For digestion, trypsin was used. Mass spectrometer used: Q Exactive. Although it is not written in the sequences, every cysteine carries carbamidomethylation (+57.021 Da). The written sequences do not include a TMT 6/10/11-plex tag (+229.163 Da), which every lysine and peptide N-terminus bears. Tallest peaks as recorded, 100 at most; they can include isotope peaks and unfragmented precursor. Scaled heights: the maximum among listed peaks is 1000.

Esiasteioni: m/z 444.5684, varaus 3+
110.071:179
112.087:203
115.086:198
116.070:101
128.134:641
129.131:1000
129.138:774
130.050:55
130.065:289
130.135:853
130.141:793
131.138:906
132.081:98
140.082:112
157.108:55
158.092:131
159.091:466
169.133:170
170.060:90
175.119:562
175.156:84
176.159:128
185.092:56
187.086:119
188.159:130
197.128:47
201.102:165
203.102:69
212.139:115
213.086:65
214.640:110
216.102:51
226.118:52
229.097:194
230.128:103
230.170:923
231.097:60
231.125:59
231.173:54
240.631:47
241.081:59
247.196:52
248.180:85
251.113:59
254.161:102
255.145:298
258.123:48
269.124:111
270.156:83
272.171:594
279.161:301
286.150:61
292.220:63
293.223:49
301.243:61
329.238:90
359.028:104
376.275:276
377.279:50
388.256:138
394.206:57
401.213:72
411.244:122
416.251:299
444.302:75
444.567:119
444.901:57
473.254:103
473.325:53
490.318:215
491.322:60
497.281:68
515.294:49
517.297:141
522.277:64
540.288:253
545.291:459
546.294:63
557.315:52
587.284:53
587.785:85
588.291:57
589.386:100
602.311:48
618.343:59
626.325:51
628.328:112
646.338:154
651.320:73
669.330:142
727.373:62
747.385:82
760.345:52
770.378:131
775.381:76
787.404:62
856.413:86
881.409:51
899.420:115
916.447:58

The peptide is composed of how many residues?
A total of 8 residues.

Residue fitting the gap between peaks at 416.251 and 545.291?
Observed 129.040, residue mass 129.043, matched to glutamate (E).

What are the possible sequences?
WETEERPR
How sure: 0.99
Alternatives: none

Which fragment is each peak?
Imm-R-NH3	112.09
reporter	128.13
reporter	129.13
reporter	129.14
reporter	130.14
reporter	130.14
reporter	131.14
y1-H2O+	157.11
y1-NH3+	158.09
Imm-W	159.09
y1+	175.12
internal ET-CO	203.10
internal ET-H2O	213.09
y3++	214.64
whole tag	230.17
internal ET	231.10
whole tag isotope	231.17
y2-H2O+	254.16
y2-NH3+	255.15
y4-H2O++	270.16
y2+	272.17
y4++	279.16
internal ER	286.15
a1+	388.26
y6++	394.21
y3-NH3+	411.24
b1+	416.25
parent+++	444.57
parent+++ isotope	444.90
a2+	517.30
y4-NH3+	540.29
b2+	545.29
b2+ isotope	546.29
y4+	557.32
a3+	618.34
b3-H2O+	628.33
b3+	646.34
y5-NH3+	669.33
a4+	747.39
y6-NH3+	770.38
b4+	775.38
y6+	787.40
y7-NH3+	899.42
y7+	916.45

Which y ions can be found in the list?
y1, y2, y3, y4, y6 and y7.

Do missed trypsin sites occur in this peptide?
Zero missed sites.

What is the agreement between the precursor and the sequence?
m/z calculated: 444.5684. Resulting error: +0.1 ppm.

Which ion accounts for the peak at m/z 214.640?
The ion observed at m/z 214.640 is y3++. It represents the last 3 residues (RPR), charge 2+.